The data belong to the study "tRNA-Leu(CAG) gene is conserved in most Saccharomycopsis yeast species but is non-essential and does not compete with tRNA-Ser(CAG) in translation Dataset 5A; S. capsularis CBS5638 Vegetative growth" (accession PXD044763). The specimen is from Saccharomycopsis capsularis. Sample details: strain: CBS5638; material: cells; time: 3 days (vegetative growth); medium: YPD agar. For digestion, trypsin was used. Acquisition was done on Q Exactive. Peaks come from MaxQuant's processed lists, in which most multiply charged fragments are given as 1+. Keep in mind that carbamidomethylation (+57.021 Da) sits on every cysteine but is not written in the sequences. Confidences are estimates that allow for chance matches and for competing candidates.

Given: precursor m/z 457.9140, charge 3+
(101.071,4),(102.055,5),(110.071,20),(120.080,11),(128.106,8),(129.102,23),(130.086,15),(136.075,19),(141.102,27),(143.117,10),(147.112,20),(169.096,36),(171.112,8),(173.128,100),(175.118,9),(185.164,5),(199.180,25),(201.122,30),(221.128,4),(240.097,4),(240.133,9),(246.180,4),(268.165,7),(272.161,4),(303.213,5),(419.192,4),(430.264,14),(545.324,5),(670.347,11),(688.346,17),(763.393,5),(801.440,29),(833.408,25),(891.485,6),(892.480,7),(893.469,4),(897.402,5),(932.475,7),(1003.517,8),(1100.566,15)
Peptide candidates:
  SIAPAVYGHETVK, near certain, 99%
Modifications: none
Calculated mass: 1370.7194 Da
Mass error: +0.6 ppm
Cleavages seen: 8 of 12
Protein match: DNA replication licensing factor MCM6 (DASC09_033540, A0AAV5QNJ9)
Residues: 466-478
Marked peaks: 173.128 a2, 169.096 internal AP, 201.122 b2, 141.102 internal AP-CO, 833.408 y7, 129.102 y1-H2O, 110.071 imm(H), 147.112 y1, 136.075 imm(Y), 130.086 y1-NH3, 1100.566 y10, 670.347 y6, 143.117 internal AV-CO, 240.133 internal APA, 171.112 internal AV, 1003.517 y9, 932.475 y8, 268.165 internal PAV, 102.055 imm(E), 272.161 b3, 246.180 y2